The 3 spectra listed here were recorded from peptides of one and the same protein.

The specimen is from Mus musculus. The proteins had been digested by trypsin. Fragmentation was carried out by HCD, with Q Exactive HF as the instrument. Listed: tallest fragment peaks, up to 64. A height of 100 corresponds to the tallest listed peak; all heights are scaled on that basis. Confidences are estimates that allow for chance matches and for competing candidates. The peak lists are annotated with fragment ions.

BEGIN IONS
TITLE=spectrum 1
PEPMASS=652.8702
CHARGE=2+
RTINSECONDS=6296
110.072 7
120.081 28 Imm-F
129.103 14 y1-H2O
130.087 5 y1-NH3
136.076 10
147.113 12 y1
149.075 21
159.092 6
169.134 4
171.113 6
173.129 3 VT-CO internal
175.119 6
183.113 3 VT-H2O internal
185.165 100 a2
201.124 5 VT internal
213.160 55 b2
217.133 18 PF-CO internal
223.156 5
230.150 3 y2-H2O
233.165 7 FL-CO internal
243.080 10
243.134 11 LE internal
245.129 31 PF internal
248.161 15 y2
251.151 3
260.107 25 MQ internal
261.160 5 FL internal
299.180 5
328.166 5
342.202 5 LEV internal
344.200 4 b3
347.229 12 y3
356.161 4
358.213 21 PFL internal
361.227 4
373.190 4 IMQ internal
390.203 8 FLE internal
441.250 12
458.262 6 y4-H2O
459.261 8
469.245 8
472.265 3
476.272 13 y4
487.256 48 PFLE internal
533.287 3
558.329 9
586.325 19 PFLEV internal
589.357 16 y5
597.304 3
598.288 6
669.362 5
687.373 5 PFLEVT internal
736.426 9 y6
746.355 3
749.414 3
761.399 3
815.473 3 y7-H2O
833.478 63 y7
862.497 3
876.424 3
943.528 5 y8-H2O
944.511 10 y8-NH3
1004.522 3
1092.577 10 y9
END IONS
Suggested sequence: VIMQPFLEVTK - 99%

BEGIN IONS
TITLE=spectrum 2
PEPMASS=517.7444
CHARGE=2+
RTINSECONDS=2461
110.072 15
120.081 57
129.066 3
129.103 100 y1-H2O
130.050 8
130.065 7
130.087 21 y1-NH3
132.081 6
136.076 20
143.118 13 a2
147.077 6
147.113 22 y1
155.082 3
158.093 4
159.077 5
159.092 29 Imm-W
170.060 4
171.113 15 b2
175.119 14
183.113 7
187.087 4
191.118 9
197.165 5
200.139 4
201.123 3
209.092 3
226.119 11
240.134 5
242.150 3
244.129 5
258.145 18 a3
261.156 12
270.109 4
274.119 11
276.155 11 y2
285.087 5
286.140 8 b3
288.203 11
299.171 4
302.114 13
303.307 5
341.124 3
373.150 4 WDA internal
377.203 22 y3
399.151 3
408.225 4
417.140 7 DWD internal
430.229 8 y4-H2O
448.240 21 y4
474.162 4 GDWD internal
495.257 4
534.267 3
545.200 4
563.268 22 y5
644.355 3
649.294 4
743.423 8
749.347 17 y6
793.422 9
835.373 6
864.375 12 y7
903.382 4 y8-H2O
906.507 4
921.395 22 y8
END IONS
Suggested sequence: LGDWDATEK - 99%

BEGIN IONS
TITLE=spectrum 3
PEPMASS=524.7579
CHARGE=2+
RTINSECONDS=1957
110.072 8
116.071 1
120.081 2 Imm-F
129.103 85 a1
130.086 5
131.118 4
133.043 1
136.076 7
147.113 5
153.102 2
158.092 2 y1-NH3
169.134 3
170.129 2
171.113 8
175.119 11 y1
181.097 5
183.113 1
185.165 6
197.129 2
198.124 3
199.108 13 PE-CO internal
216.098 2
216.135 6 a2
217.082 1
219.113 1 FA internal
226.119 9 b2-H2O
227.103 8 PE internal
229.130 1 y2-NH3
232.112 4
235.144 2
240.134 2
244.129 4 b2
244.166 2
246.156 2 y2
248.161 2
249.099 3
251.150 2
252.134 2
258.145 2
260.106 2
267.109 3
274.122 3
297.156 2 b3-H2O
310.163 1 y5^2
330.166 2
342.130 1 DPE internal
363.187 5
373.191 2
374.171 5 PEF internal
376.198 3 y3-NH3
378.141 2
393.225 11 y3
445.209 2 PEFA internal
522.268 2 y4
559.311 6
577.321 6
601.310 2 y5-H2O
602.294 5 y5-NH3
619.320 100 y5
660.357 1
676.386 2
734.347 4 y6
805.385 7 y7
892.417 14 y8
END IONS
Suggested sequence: [Carbamidomethyl]-VSADPEFAR - 90%

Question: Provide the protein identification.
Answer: Carbonyl reductase [NADPH] 2 (Cbr2, P08074).

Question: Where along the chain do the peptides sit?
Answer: LGDWDATEK (61-69), VIMQPFLEVTK (87-97), VSADPEFAR (190-198).

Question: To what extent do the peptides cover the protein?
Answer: The coverage comes to 29 of 244 residues, or 12%.